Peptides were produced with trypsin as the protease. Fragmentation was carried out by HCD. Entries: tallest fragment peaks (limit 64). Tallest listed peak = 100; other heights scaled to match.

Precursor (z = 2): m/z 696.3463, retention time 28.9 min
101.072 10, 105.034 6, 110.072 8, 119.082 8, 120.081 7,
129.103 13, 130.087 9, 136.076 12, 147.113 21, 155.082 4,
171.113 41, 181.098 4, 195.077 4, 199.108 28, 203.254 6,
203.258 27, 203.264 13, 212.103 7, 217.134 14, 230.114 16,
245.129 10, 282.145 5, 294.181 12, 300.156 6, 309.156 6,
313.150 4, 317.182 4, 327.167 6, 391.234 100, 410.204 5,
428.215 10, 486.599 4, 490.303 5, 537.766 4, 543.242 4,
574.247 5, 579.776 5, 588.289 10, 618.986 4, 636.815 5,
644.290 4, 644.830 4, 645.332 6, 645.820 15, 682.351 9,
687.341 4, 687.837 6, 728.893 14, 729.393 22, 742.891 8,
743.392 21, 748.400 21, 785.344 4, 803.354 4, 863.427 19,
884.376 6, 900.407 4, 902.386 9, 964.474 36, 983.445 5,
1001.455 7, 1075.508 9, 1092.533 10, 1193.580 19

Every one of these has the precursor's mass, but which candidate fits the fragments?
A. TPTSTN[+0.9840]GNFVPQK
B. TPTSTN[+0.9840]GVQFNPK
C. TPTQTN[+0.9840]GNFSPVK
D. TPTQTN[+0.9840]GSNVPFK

The answer is D. Matched b and y ions per candidate: 6 for A, 6 for B, 11 for C and 16 for D.

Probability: 0.99
Peak annotations:
391.234: y3
171.113: a2
964.474: y9
199.108: b2
147.113: y1
748.400: y7
1193.580: y11
863.427: y8
230.114: internal TQ
645.820: y12^2
217.134: internal PF-CO
129.103: y1-H2O
294.181: y2
1092.533: y10
245.129: internal PF
428.215: b4
101.072: Imm-Q
588.289: y11-H2O^2
902.386: b9
1075.508: y10-NH3
130.087: y1-NH3
120.081: Imm-F
1001.455: b10
212.103: internal TQ-H2O
327.167: internal PTQ
300.156: b3
884.376: b9-H2O
309.156: internal PTQ-H2O
687.837: p-NH3^2
490.303: y4
636.815: y12-H2O^2
410.204: b4-H2O
983.445: b10-H2O
282.145: b3-H2O
543.242: internal PTQTN[+0.9840]
644.290: b6
537.766: y10-H2O^2
687.341: p-H2O^2
181.098: b2-H2O